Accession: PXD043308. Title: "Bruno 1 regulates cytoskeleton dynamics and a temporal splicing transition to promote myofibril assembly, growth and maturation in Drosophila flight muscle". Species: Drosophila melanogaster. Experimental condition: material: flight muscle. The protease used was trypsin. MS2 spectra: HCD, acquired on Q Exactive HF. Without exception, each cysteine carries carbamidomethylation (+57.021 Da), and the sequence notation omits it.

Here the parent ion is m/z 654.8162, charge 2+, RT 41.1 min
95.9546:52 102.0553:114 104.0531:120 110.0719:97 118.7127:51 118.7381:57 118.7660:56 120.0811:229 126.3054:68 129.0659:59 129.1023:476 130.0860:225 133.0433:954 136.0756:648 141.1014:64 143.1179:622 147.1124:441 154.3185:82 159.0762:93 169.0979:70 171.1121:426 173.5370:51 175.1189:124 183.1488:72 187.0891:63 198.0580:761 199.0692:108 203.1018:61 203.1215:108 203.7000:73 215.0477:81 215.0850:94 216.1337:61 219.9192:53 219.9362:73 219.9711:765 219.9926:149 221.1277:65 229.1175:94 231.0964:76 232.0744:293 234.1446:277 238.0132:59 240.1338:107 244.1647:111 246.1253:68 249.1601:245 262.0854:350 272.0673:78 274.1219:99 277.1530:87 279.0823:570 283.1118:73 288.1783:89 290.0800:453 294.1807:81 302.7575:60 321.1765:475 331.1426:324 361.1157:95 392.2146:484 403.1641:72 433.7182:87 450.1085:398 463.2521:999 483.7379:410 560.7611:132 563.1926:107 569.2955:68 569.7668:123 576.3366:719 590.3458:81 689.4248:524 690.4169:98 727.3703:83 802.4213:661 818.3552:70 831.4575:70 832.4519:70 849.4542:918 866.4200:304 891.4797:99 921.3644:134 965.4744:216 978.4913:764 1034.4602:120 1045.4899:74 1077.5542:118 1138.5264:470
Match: VACECLIAASSK
ID confidence: very strong
Modified residues: only the fixed ones
Theoretical neutral mass: 1307.6214 Da
Error: -2.7 ppm
Share of listed intensity explained: 50%
Bonds covered: 10 of 11
Source protein: SD10334p (unc-45, Q960B1)
Organism: Drosophila melanogaster
Precursor neutral mass: 1307.618 Da
Order not shown by the fragments: V1-A2
Annotation: Imm-E (102.0553), y1-H2O (129.1023), y1-NH3 (130.0860), Imm-C(cam) (133.0433), a2 (143.1179), y1 (147.1124), b2 (171.1121), y2-H2O (216.1337), y2 (234.1446), y3 (321.1765), b3 (331.1426), int ACE (361.1157), y4 (392.2146), int ECL (403.1641), int CEC (450.1085), y5 (463.2521), y10-H2O^2 (560.7611), int CECL (563.1926), y10^2 (569.7668), y6 (576.3366), y7 (689.4248), y8 (849.4542), y9 (978.4913), y10 (1138.5264)